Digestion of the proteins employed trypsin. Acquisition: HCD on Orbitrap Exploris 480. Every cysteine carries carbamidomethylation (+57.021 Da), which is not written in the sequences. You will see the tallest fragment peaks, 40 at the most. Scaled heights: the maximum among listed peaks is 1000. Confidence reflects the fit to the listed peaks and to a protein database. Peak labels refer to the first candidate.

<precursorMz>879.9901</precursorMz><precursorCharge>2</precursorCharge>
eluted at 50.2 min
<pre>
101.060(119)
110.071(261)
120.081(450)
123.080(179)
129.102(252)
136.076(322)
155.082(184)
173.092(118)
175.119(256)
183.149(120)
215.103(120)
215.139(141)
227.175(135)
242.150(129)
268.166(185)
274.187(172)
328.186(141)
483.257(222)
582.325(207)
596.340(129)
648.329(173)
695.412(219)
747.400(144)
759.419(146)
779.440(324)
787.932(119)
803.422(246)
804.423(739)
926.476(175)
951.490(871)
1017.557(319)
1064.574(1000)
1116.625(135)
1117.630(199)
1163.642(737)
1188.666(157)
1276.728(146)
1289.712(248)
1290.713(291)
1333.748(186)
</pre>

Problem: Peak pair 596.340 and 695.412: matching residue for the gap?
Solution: A residue mass of 99.068, that of valine (V), matches the observed gap of 99.072.

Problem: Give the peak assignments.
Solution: 120.081 F immonium, 155.082 int. GP, 175.119 y1, 242.150 b3, 483.257 b6, 582.325 y11 2+, 596.340 b7, 648.329 y6, 695.412 b8, 747.400 y7, 759.419 y15 2+, 787.932 y16 2+, 804.423 y8, 951.490 y9, 1064.574 y10, 1163.642 y11, 1276.728 y12, 1333.748 y13

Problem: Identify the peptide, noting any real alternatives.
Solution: IAGPSGLVIFGVTGDLSR (near certain, 99%)

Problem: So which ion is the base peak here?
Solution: The peak at m/z 1064.574 is the ion y10, which here means the last 10 residues (IFGVTGDLSR), charge 1+.

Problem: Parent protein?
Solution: Glucose-6-phosphate 1-dehydrogenase (zwf_2, A0AA37FBY8, Streptomyces albidoflavus), residues 21 to 38; the same sequence is also encoded elsewhere (other genes: 3).

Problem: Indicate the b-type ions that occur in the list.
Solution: b3, b6, b7 and b8.